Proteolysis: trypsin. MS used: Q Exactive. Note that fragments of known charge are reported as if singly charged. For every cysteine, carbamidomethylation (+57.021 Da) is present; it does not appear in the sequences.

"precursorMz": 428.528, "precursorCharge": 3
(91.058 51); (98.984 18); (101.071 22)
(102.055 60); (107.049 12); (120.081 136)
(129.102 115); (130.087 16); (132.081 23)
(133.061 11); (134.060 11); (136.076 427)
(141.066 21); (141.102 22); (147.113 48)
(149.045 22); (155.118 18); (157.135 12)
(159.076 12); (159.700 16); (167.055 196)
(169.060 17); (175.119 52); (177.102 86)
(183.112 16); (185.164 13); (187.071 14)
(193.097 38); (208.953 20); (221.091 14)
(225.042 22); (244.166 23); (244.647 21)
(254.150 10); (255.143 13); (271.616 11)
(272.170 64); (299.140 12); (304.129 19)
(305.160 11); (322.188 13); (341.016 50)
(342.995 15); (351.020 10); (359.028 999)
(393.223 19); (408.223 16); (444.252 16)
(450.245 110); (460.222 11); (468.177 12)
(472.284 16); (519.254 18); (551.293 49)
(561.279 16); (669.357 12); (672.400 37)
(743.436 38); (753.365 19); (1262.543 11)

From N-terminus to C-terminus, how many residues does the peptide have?
Peptide length = 11 residues.

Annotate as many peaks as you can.
- 175.119: y1 +R
- 322.188: y2 +F
- 393.223: y3 +A
- 450.245: y4 +G
- 551.293: y5 +T
- 187.071: b2 +EG
- 305.160: y2-NH3
- 753.365: y7-H2O
- 169.060: b2-H2O
- 102.055: a1
- 159.076: a2
- 120.081: immonium F
- 136.076: immonium Y

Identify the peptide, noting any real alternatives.
1. EGYYGYTGAFR | 0.99